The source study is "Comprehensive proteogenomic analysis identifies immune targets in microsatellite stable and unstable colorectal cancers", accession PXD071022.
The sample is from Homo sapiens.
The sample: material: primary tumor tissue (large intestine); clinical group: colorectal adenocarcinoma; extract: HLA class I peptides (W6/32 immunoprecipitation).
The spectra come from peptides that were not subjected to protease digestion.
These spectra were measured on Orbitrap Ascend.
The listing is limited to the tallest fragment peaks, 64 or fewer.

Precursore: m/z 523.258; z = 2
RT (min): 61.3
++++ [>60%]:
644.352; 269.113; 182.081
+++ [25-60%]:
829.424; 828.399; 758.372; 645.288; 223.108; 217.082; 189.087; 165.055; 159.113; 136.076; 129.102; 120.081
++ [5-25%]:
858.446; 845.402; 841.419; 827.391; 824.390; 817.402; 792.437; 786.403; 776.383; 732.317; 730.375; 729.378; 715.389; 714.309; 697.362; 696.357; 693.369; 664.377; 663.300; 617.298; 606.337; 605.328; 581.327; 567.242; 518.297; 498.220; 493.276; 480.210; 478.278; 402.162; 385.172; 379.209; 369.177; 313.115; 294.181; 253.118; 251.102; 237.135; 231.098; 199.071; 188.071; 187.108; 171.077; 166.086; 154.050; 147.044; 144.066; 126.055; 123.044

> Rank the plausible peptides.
{"DTNAPRVSW": "very strong, 99%"}

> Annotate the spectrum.
644.35,y5
715.39,y6
217.08,b2
402.16,b4
841.42,b8
199.07,b2-H2O
313.12,b3-H2O
824.39,b8-NH3
189.09,a2